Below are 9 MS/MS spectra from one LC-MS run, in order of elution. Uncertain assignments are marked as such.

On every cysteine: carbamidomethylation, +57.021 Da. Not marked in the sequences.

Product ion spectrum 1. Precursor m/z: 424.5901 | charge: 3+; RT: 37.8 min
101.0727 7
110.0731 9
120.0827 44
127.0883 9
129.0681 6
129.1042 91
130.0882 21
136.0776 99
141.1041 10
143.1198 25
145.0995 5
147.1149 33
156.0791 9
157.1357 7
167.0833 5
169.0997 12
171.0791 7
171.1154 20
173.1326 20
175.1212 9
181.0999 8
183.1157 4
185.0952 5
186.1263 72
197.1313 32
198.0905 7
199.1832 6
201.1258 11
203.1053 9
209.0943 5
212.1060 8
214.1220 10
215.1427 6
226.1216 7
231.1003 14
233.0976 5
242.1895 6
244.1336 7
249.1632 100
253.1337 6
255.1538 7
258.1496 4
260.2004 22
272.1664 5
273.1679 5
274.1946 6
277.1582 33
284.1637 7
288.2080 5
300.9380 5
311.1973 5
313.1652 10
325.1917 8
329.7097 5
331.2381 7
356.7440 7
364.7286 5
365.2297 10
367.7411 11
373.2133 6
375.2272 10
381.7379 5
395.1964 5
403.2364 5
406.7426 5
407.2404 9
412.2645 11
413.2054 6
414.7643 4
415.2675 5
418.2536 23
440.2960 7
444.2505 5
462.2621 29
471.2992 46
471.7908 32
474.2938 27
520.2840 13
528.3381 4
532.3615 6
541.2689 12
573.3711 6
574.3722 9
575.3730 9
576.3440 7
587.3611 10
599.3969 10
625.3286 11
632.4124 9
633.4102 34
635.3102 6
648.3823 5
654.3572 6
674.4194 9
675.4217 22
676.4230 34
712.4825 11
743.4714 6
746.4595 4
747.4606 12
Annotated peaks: {"147.11": "y1", "260.20": "y2", "471.30": "y4", "599.40": "y5", "712.48": "y6", "356.74": "y6++", "471.79": "y8++", "528.34": "y9++", "129.10": "y1-H2O", "130.09": "y1-NH3", "242.19": "y2-H2O", "412.26": "y7-H2O++", "198.09": "b2-H2O", "413.21": "b4-NH3", "541.27": "b5-H2O", "654.36": "b6-H2O", "101.07": "a1", "418.25": "p-H2O+++"}
Best match: QSITELKPNLK as its M+1 isotope
Match confidence: very high, 99%
Alternatives: none close
Share of listed intensity explained: 25%
Cleavages seen: 7 of 10
Source protein: Ribonuclease P protein component (rnpA, A0A2R8A454)

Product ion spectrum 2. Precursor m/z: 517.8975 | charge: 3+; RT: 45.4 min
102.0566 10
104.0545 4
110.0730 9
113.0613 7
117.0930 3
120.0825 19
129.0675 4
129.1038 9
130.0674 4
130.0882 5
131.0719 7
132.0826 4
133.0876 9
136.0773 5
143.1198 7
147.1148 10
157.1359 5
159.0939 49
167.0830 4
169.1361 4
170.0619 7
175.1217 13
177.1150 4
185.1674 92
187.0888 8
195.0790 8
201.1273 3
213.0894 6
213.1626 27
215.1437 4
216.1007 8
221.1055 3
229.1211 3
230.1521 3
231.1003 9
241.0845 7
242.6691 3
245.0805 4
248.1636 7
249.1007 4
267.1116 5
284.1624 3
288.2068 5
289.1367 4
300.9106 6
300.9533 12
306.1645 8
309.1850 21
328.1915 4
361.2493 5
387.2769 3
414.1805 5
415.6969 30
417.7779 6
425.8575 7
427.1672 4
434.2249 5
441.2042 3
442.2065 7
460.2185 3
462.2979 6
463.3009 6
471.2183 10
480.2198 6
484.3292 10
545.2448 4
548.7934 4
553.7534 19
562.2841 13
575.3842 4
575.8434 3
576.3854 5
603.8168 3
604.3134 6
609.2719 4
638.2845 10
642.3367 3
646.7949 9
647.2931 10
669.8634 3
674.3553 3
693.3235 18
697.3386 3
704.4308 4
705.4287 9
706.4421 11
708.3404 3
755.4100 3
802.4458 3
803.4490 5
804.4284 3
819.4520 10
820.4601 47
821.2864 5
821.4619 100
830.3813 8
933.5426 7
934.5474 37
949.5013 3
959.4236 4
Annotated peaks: {"175.12": "y1", "306.16": "y2", "434.22": "y3", "562.28": "y4", "693.32": "y5", "830.38": "y6", "415.70": "y6++", "959.42": "y7", "480.22": "y7++", "553.75": "y8++", "646.79": "y9++", "289.14": "y2-NH3", "471.22": "y7-H2O++", "545.24": "y8-NH3++", "638.28": "y9-NH3++", "241.08": "b2-H2O", "427.17": "b3-H2O", "102.06": "a1", "231.10": "a2", "414.18": "internal FEH", "104.05": "immonium M", "110.07": "immonium H", "120.08": "immonium F", "159.09": "immonium W", "647.29": "y9++ M+1"}
Best match: EEWFEHMQQMR as its M+1 isotope
Match confidence: very high, 99%
Alternatives: none close
Share of listed intensity explained: 30%
Cleavages seen: 9 of 10
Source protein: MarR family transcriptional regulator (CKN69_01275, A0A7Z8D1P9)

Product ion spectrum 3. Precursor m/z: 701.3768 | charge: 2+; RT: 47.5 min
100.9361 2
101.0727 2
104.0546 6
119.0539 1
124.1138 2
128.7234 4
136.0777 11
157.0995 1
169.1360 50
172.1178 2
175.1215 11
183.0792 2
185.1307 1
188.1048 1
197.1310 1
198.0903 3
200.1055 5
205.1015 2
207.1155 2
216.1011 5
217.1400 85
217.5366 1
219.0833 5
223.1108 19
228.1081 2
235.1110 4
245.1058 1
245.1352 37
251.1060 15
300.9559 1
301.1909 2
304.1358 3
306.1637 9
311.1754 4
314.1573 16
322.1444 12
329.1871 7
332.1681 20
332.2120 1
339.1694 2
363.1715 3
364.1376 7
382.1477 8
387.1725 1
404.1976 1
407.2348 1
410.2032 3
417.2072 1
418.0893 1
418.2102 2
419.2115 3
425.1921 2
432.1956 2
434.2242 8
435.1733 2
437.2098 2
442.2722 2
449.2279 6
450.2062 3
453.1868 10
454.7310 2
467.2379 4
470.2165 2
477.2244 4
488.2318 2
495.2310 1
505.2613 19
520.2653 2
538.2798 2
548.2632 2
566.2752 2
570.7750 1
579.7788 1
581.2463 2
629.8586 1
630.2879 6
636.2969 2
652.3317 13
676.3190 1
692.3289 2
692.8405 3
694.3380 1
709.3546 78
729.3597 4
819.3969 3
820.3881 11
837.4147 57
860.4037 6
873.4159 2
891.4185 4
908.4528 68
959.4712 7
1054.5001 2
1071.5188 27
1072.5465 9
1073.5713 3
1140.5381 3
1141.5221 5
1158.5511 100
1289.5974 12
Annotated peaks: {"175.12": "y1", "418.21": "y3", "630.29": "y5", "729.36": "y6", "860.40": "y7", "959.47": "y8", "1072.55": "y9", "216.10": "b2", "329.19": "b3", "442.27": "b4", "198.09": "b2-H2O", "311.18": "b3-H2O", "188.10": "a2", "301.19": "a3", "104.05": "immonium M"}
Best match: NTIIVMVPDNER as its M+1 isotope
Match confidence: moderate, 70%
Alternatives: none close

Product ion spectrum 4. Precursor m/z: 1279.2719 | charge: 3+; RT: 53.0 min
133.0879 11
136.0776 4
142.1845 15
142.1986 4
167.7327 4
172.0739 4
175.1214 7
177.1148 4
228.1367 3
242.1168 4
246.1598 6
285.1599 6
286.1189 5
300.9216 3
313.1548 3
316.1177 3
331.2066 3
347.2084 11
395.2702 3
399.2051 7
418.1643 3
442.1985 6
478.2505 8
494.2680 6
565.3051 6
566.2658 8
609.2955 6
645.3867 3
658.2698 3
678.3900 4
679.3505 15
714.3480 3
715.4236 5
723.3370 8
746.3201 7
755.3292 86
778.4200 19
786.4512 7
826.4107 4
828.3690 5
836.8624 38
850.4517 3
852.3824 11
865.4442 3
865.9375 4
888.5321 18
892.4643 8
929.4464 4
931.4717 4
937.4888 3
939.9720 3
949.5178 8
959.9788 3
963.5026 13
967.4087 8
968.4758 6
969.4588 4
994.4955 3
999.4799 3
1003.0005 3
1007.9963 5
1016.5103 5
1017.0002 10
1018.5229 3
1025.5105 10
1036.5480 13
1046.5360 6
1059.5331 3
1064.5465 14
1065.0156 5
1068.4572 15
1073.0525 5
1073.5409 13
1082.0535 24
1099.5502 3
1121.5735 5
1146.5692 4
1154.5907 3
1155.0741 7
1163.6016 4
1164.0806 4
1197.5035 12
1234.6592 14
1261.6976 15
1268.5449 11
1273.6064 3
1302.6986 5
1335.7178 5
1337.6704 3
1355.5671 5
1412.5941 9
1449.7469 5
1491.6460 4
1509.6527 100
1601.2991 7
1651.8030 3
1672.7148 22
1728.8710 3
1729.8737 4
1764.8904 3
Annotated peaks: {"175.12": "y1", "246.16": "y2", "347.21": "y3", "478.25": "y4", "609.30": "y5", "723.34": "y6", "852.38": "y7", "967.41": "y8", "1068.46": "y9", "1197.50": "y10", "1268.54": "y11", "1355.57": "y12", "1412.59": "y13", "1509.65": "y14", "755.33": "y14++", "1672.71": "y15", "836.86": "y15++", "316.12": "b3", "566.27": "b5", "679.35": "b6", "778.42": "b7", "892.46": "b8", "963.50": "b9", "1064.55": "b10", "1121.57": "b11", "1234.66": "b12", "1335.72": "b13", "1449.75": "b14", "1651.80": "b16", "826.41": "b16++", "1764.89": "b17", "939.97": "b18++", "1025.51": "b20++", "1082.05": "b21++", "1491.65": "y14-H2O", "746.32": "y14-H2O++", "1046.54": "b10-H2O", "959.98": "b19-NH3++", "1016.51": "b20-H2O++", "1017.00": "b20-NH3++", "1073.05": "b21-H2O++", "1073.54": "b21-NH3++", "1155.07": "b22-NH3++", "172.07": "internal NG", "228.14": "internal LN", "242.12": "internal PGS", "285.16": "internal VNA", "286.12": "internal NGN", "313.15": "internal PGSA", "399.21": "internal LNGN", "418.16": "internal TNSD", "442.20": "internal PGSAE", "136.08": "immonium Y"}
Best match: AEDIHLVNATGLTNSDLNGNIYPGSAETDENMMTAR as its M+1 isotope
Match confidence: very high, 98%
Alternatives: none close
Share of listed intensity explained: 72%
Cleavages seen: 30 of 35
Source protein: serine-type D-Ala-D-Ala carboxypeptidase (CKN69_02330, A0A2R8A463)

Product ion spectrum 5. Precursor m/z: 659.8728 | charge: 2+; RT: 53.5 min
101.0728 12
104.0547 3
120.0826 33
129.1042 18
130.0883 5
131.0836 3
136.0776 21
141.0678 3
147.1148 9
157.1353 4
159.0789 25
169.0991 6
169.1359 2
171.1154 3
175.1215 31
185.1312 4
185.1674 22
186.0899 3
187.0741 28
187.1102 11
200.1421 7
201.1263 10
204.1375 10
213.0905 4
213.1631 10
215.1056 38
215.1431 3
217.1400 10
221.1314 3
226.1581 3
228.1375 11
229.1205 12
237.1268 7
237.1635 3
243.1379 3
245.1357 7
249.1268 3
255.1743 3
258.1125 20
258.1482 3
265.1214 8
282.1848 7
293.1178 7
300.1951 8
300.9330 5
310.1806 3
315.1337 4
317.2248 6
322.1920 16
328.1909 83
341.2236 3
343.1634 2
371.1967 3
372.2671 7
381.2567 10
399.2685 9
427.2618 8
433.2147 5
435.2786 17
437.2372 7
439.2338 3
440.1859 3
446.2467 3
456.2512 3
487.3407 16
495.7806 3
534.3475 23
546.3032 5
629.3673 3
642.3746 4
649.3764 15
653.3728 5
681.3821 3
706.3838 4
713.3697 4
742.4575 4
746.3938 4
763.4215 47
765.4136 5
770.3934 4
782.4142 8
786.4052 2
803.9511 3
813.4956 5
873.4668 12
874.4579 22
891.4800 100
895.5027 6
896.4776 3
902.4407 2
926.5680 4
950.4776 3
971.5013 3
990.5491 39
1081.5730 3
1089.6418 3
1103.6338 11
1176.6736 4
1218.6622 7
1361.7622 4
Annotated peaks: {"175.12": "y1", "322.19": "y2", "435.28": "y3", "534.35": "y4", "649.38": "y5", "763.42": "y6", "891.48": "y7", "446.25": "y7++", "990.55": "y8", "495.78": "y8++", "1103.63": "y9", "1218.66": "y10", "215.11": "b2", "328.19": "b3", "427.26": "b4", "746.39": "y6-NH3", "873.47": "y7-H2O", "874.46": "y7-NH3", "437.24": "y7-H2O++", "310.18": "b3-H2O", "187.11": "a2", "300.20": "a3", "399.27": "a4", "185.17": "internal LV-CO", "200.14": "internal VQ-CO", "201.13": "internal DL-CO", "213.16": "internal LV", "228.14": "internal VQ", "229.12": "internal DL", "341.22": "internal LVQ", "456.25": "internal DLVQ", "101.07": "immonium Q", "120.08": "immonium F"}
Best match: VDLVQNDVLFR as its M+1 isotope
Match confidence: very high, 99%
Alternatives: none close
Share of listed intensity explained: 62%
Cleavages seen: 10 of 10
Source protein: DNA topoisomerase 1 (topA, A0AAW8RFP7)

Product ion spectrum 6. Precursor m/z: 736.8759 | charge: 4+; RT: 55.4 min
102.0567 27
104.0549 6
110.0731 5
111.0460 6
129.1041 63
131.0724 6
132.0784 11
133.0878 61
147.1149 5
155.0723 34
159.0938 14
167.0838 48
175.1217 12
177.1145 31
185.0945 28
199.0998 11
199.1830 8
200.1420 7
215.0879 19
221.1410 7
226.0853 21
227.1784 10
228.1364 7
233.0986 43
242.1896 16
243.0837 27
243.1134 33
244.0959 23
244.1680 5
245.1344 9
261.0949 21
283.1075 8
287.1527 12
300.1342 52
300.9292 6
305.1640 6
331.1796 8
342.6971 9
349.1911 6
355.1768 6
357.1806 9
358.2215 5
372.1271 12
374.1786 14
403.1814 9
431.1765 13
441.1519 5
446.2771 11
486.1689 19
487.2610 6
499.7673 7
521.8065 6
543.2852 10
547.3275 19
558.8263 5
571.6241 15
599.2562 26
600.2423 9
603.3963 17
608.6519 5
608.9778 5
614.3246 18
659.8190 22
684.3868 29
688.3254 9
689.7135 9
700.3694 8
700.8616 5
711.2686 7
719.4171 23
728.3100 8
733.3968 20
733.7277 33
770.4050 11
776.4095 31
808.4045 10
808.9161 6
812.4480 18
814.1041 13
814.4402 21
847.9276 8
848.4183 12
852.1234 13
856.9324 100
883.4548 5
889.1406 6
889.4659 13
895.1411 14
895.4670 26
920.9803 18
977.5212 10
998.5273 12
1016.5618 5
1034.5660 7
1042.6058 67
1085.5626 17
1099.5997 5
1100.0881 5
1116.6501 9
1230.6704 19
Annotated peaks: {"175.12": "y1", "446.28": "y4", "547.33": "y5", "684.39": "y6", "342.70": "y6++", "812.45": "y7", "998.53": "y8", "499.77": "y8++", "1085.56": "y9", "543.29": "y9++", "700.37": "y12++", "808.40": "y14++", "856.93": "y15++", "571.62": "y15+++", "920.98": "y16++", "614.32": "y16+++", "977.52": "y17++", "689.71": "y18+++", "733.40": "y19+++", "776.41": "y20+++", "814.10": "y21+++", "852.12": "y22+++", "895.14": "y23+++", "261.09": "b2", "847.93": "y15-H2O++", "848.42": "y15-NH3++", "243.08": "b2-H2O", "372.13": "b3-H2O", "486.17": "b4-H2O", "599.26": "b5-H2O", "600.24": "b5-NH3", "102.06": "a1", "233.10": "a2", "357.18": "internal ENL", "358.22": "internal MLL", "374.18": "internal LEM", "104.05": "immonium M", "110.07": "immonium H", "159.09": "immonium W", "733.73": "y19+++ M+1", "814.44": "y21+++ M+1"}
Best match: EMENLEMLLKPSESNLSWQHTSALR as its M+1 isotope
Match confidence: very high, 99%
Alternatives: none close
Share of listed intensity explained: 45%
Cleavages seen: 18 of 24
Source protein: Nudix hydrolase domain-containing protein (CKN69_05270, A0A4R9CIV7)

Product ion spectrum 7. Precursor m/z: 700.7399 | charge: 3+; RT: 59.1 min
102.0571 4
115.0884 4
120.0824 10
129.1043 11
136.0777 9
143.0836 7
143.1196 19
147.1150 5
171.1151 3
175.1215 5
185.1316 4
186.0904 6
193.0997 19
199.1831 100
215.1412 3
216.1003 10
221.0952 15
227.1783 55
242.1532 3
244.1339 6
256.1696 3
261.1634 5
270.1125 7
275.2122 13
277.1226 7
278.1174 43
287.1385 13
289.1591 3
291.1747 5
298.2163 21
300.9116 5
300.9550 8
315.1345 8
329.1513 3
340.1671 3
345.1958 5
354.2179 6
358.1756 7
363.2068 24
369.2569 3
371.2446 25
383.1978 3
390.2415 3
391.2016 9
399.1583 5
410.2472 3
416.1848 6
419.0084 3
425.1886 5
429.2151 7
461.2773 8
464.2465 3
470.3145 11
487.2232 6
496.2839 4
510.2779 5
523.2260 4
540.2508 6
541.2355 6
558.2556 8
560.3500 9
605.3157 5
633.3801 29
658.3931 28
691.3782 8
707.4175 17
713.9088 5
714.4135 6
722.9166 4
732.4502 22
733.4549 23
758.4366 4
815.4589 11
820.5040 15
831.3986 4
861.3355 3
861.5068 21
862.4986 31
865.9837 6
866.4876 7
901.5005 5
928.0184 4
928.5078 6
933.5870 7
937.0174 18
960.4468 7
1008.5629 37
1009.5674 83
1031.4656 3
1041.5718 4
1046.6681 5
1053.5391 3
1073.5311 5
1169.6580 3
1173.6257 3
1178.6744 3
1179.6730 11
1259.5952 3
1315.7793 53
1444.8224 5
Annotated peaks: {"147.12": "y1", "275.21": "y2", "390.24": "y3", "461.28": "y4", "560.35": "y5", "707.42": "y6", "354.22": "y6++", "820.50": "y7", "933.59": "y8", "1046.67": "y9", "1315.78": "y12", "658.39": "y12++", "1444.82": "y13", "722.92": "y13++", "758.44": "y14++", "815.46": "y15++", "865.98": "y16++", "901.50": "y17++", "937.02": "y18++", "227.18": "b2", "298.22": "b3", "369.26": "b4", "1053.54": "b11", "129.10": "y1-H2O", "713.91": "y13-H2O++", "928.02": "y18-H2O++", "928.51": "y18-NH3++", "199.18": "a2", "244.13": "internal AAT", "256.17": "internal IAA", "270.11": "internal PGD", "287.14": "internal ATN", "315.13": "internal NAE", "358.18": "internal AATN", "383.20": "internal PGDL", "399.16": "internal EPGD", "416.18": "internal TNAE", "496.28": "internal PGDLL", "102.06": "immonium E", "120.08": "immonium F", "714.41": "y13-H2O++ M+1", "866.49": "y16++ M+1"}
Best match: LIAATNAEPGDLLLFVADKK as its M+1 isotope
Match confidence: very high, 99%
Alternatives: none close
Share of listed intensity explained: 45%
Cleavages seen: 16 of 19
Source protein: Aspartate--tRNA ligase (aspS, A0A7Z8CXB2)

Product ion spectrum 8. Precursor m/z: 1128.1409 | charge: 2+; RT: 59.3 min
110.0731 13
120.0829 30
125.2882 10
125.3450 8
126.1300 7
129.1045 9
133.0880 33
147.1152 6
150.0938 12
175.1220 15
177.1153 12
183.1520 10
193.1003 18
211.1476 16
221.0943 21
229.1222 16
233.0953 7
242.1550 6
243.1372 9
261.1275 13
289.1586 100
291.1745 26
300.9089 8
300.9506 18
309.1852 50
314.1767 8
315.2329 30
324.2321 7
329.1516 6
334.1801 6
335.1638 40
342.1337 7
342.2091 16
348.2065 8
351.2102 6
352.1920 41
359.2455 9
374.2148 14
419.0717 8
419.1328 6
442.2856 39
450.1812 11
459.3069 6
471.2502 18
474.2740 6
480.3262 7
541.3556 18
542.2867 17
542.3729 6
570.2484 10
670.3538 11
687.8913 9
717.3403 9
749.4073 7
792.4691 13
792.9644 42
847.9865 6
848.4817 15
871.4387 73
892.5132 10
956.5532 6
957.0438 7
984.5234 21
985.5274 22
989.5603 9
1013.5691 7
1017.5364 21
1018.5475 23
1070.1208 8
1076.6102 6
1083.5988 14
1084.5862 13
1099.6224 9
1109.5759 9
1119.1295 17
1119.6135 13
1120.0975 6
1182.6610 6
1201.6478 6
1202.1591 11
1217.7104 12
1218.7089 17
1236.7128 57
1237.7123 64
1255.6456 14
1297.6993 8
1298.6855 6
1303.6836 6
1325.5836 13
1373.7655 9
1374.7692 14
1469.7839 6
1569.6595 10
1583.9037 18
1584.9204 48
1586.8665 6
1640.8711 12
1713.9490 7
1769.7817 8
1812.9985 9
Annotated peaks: {"175.12": "y1", "442.29": "y4", "541.36": "y5", "1237.71": "y11", "1374.77": "y12", "687.89": "y12++", "1584.92": "y14", "792.96": "y14++", "892.51": "y16++", "1013.57": "y18++", "1070.12": "y19++", "229.12": "b2", "342.21": "b3", "471.25": "b4", "542.29": "b5", "670.35": "b6", "847.99": "y15-H2O++", "848.48": "y15-NH3++", "110.07": "immonium H"}
Best match: DIIEAQPLHPEN(deam)LLEVPLGR as its M+1 isotope
Match confidence: moderate, 80%
Alternatives: DIIEAQPLHPENLLEVPLGR as its M+2 isotope - very low, 10%
The extra dalton could be deamidation or an isotope peak.

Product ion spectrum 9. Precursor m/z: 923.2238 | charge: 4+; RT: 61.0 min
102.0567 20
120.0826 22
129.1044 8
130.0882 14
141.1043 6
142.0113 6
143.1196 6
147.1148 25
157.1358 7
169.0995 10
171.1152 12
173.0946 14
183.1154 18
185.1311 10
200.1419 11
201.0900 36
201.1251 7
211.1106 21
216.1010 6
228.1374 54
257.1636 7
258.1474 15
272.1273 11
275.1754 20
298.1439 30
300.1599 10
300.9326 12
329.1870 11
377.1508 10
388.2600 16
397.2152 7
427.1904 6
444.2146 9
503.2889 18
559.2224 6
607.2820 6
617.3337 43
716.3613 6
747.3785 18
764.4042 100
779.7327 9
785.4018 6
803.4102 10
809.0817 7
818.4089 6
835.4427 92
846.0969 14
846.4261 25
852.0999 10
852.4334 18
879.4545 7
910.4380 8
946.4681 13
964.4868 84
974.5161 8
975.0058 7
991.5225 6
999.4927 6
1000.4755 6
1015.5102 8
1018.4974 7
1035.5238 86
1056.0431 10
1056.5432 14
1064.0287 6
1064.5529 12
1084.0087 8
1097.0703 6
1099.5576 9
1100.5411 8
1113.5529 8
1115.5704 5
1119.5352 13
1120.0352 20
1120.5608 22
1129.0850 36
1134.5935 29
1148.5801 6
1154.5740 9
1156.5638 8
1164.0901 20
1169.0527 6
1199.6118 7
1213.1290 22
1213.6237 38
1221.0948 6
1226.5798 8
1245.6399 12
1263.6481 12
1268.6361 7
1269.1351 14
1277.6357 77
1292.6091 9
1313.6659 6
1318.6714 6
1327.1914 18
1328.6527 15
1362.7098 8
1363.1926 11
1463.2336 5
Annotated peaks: {"147.11": "y1", "275.18": "y2", "388.26": "y3", "503.29": "y4", "617.33": "y5", "764.40": "y6", "835.44": "y7", "964.49": "y8", "1035.52": "y9", "1134.59": "y10", "1263.65": "y11", "1327.19": "y23++", "1120.56": "y29+++", "228.14": "b2", "329.19": "b3", "444.21": "b4", "607.28": "b5", "1064.55": "b18++", "1129.09": "b19++", "785.40": "b20+++", "1213.13": "b21++", "809.08": "b21+++", "1277.64": "b22++", "852.10": "b22+++", "1362.71": "b24++", "129.10": "y1-H2O", "130.09": "y1-NH3", "257.16": "y2-H2O", "258.15": "y2-NH3", "747.38": "y6-NH3", "818.41": "y7-NH3", "946.47": "y8-H2O", "1018.50": "y9-NH3", "211.11": "b2-NH3", "427.19": "b4-NH3", "1056.04": "b18-NH3++", "1268.64": "b22-H2O++", "1269.14": "b22-NH3++", "1318.67": "b23-NH3++", "200.14": "a2", "141.10": "internal PA-CO", "143.12": "internal VA-CO", "169.10": "internal PA", "171.12": "internal VA", "173.09": "internal AE-CO", "201.09": "internal AE", "216.10": "internal NT", "272.13": "internal AEA", "298.14": "internal EPA", "300.16": "internal AEV", "377.15": "internal FND", "397.22": "internal PAEV", "102.06": "immonium E", "120.08": "immonium F", "852.43": "b22+++ M+1", "1056.54": "b18-NH3++ M+1", "1213.62": "b21++ M+1"}
Best match: LNTDYVDTLLLHRPDTLM(ox)EPAEVAEAFNDLQK as its M+2 isotope
Match confidence: high, 90%
Alternatives: LNTDYVDTLLLH(ox)RPDTLMEPAEVAEAFNDLQK as its M+2 isotope - very low, 5%
The site of the modification is ambiguous.
Share of listed intensity explained: 76%
Cleavages seen: 19 of 31

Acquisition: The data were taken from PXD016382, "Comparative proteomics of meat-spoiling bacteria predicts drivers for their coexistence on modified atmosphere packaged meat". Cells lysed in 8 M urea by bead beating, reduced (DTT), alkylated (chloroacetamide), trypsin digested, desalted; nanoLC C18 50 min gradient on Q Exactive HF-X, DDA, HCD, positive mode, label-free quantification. Digestion: trypsin. Fragmentation was carried out by HCD, with Q Exactive HF-X as the instrument.